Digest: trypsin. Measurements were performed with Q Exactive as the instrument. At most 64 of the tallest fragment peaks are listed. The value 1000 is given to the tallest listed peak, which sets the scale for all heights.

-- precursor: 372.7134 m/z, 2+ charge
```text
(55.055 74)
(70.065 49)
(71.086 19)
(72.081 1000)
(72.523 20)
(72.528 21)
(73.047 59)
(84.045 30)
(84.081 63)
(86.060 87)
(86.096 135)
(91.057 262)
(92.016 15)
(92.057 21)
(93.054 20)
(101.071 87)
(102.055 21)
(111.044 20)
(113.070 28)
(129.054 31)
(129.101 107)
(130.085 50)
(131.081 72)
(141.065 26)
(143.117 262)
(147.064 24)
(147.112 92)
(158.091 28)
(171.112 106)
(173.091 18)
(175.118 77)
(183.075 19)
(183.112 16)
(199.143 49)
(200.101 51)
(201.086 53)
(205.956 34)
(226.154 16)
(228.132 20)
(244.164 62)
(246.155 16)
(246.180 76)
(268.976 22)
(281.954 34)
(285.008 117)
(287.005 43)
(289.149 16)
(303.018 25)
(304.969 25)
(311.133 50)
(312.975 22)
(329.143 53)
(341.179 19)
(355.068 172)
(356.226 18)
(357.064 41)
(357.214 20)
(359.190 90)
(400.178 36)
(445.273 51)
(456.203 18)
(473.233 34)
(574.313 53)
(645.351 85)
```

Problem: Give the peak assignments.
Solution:
147.112 y(1)
246.180 y(2)
445.273 y(4)
574.313 y(5)
645.351 y(6)
171.112 b(2)
129.101 y(1)-H2O
130.085 y(1)-NH3
356.226 y(3)-H2O
357.214 y(3)-NH3
143.117 a(2)
173.091 int AE-CO
183.075 int AE-H2O
200.101 int AQ
201.086 int AE
228.132 int QV
311.133 int EAQ-H2O
329.143 int EAQ
400.178 int AEAQ
72.081 V immonium
84.045 E-H2O immonium
84.081 K-NH3 immonium
101.071 Q immonium
102.055 E immonium

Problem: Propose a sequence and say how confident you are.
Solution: VAEAQVK
Probability: 0.98
Could also be: none

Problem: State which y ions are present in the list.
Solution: y1, y2, y4, y5 and y6.

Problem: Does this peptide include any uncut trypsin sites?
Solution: No, none.

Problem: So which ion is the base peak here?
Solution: The identity of the m/z 72.081 peak is V immonium: the immonium ion of valine.

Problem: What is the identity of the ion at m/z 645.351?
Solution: The signal at m/z 645.351 corresponds to y(6), namely the last 6 residues (AEAQVK), charge 1+.